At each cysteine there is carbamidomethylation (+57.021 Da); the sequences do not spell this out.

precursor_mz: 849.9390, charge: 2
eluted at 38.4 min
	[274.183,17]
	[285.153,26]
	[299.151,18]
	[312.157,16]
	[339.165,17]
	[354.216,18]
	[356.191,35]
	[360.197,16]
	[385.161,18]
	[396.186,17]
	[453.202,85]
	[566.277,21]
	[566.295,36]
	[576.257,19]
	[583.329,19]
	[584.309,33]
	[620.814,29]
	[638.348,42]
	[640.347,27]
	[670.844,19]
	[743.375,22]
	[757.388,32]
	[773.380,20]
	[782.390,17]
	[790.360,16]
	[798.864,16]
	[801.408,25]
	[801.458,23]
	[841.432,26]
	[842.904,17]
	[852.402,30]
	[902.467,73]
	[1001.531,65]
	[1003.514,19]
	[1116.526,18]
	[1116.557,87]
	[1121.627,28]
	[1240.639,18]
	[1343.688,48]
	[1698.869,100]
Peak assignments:
| m/z | ion |
|---|---|
| 638.348 | y6 |
| 801.408 | y7 |
| 902.467 | y8 |
| 1001.531 | y9 |
| 1116.557 | y10 |
| 1343.688 | y12 |
| 757.388 | y14++ |
| 285.153 | b3 |
| 356.191 | b4 |
| 583.329 | b6 |
| 339.165 | b4-NH3 |
| 453.202 | b5-NH3 |
| 566.295 | b6-NH3 |
| 841.432 | p-NH3++ |
| 1698.869 | p |
Best candidate: GQVANLDVTYAGSYLK
Chance of being right: 0.99
Calculated monoisotopic mass: 1697.8625 Da
Precursor error: +0.6 ppm
Share of listed intensity explained: 58%
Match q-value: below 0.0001
Protein: TonB-dependent receptor (CCNA_03227, A0A0H3CB54)
Neutral mass: 1697.863 Da
Order not shown by the fragments: G1-Q2, N5-L6, A11-K16

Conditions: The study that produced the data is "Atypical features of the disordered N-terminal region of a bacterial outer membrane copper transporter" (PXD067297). In terms of species, the sample is from Caulobacter vibrioides NA1000. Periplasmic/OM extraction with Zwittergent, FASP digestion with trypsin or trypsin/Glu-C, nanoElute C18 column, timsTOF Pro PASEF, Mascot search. The peptides come from proteins digested with trypsin. The mass spectrometer used for acquisition was timsTOF Pro.